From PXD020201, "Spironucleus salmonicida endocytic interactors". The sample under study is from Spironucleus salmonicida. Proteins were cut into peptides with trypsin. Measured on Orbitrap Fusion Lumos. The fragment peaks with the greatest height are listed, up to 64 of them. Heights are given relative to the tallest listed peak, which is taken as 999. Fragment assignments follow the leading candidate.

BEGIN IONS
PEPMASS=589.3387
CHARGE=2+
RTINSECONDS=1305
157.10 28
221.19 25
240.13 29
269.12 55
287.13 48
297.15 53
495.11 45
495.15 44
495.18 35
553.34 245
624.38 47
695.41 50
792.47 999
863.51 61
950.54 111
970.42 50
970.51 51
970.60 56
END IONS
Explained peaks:
- y8, 792.47
- y5, 553.34
- y10, 950.54
- y9, 863.51
- b4-H2O, 297.15
- y7, 695.41
- GASA internal, 287.13
- y6, 624.38
- APA internal, 240.13
- b2, 157.10
Peptide call: VGASAPAAPALPR, 99%
PTMs: none
Monoisotopic mass: 1176.6615 Da
Precursor mass error: +1.1 ppm
Matched intensity: 82%
Bond coverage: 7 of 12
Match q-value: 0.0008
Measured neutral mass: 1176.663 Da